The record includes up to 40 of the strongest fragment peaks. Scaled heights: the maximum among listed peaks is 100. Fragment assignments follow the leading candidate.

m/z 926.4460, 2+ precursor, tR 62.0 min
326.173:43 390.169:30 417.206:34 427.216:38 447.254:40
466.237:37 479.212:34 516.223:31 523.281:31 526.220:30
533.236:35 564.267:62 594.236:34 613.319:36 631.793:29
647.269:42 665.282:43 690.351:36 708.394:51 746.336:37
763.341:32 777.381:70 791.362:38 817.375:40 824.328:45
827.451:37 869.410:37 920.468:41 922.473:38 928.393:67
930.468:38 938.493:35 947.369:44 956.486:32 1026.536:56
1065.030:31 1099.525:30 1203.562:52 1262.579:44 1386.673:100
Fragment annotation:
  466.237 y4+
  613.319 b6+
  827.451 b8+
  956.486 b9+
  1386.673 b13+
  708.394 b7-H2O+
  938.493 b9-H2O+
Possible peptides:
1. SSLPVELTEAETEYAVN - 0.80
2. something unlisted - 0.20

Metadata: organism=Arabidopsis thaliana. Sample conditions: extract: IgG bead affinity purification, in-gel tryptic digest. For digestion, trypsin was used. Data acquired on maXis.